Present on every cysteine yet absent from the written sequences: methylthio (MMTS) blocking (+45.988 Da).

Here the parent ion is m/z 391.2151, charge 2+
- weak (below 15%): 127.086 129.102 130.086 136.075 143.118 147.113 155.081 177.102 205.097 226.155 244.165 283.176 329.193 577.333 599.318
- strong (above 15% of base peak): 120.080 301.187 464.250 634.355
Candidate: FGLYGPK
Probability: 0.99
PTMs: none; Elemental formula: C39H56N8O9; Calculated monoisotopic mass: 780.4170 Da; Intensity explained: 99%; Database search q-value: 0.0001; Species: Marchantia polymorpha; Precursor neutral mass: 780.416 Da
Fragment matches: y1 = 147.113, y2 = 244.165, y3 = 301.187, y4 = 464.250, y5 = 577.333, y6 = 634.355, b2 = 205.097, y1-H2O = 129.102, y1-NH3 = 130.086, y2-H2O = 226.155, y3-H2O = 283.176, a2 = 177.102, internal GP-CO = 127.086, internal GP = 155.081, immonium F = 120.080, immonium Y = 136.075

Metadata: In terms of species, the sample is from Marchantia polymorpha. Peptides were generated by digestion with trypsin. Note that the data were acquired on Orbitrap Exploris 480 with HCD fragmentation.